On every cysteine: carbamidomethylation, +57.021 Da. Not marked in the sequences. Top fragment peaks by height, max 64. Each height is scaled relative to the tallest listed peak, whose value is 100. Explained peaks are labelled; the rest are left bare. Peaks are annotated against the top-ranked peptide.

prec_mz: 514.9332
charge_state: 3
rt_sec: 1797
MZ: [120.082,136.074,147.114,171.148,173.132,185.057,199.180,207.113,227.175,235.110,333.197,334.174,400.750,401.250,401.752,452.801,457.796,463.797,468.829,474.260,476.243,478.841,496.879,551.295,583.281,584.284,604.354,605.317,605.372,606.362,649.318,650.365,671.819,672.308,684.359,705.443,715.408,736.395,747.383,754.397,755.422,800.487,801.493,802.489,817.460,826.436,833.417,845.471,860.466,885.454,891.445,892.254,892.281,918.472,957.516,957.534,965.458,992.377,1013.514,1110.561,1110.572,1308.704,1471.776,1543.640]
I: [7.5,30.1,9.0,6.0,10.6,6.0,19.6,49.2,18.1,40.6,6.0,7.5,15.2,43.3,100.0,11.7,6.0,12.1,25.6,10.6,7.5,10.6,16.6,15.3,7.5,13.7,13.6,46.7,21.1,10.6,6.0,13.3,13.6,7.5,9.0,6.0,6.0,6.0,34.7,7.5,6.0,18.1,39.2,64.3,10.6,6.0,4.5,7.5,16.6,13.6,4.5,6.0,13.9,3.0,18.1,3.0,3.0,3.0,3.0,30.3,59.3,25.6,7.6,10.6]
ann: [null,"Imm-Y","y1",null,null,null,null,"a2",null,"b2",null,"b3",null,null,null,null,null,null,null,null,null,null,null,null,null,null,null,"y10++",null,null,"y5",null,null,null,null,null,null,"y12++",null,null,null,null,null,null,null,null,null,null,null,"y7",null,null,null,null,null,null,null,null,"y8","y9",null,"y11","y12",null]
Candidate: AYVVPQHVEELMK
Certainty: 0.90
Chemical formula: C70H111N17O20S
Calculated monoisotopic mass: 1541.7912 Da
Error: -8.7 ppm
Share of listed intensity explained: 25%
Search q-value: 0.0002
Precursor neutral mass: 1541.778 Da
Stretches of unproven order: H7-V8, E9-M12

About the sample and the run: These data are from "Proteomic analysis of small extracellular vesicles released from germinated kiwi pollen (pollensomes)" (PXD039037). Organism of origin: Actinidia chinensis. Extracellular vesicles (pollensomes) were isolated from the medium of kiwi pollen germinated in vitro and profiled by proteomics. The aim was to characterise the vesicle proteome and its markers such as ALIX homolog. The sample: material: extracellular vesicles from pollen; treatment: germinated pollen; medium: germination medium (10% sucrose, boric acid, calcium nitrate). The sample was digested using trypsin. Data acquired on TripleTOF 6600.